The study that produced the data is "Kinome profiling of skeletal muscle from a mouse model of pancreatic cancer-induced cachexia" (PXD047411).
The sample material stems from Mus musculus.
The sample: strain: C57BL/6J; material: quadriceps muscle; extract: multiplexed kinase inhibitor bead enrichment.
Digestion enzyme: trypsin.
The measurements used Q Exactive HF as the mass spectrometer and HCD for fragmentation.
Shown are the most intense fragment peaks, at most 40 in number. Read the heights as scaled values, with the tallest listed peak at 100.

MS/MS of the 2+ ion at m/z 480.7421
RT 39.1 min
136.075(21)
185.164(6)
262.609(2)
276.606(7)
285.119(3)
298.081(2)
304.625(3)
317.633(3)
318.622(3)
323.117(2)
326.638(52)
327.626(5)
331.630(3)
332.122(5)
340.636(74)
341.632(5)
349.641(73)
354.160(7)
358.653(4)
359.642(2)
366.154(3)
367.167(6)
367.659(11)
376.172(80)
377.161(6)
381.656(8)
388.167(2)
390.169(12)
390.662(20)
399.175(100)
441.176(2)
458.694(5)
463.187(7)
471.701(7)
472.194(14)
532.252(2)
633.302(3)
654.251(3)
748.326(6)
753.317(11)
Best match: VLDTPEMR
Estimated confidence: likely
Observed mass: 959.470 Da
Interpreted peaks:
185.164	a2
366.154	y6-17^2+
532.252	y4
633.302	y5
748.326	y6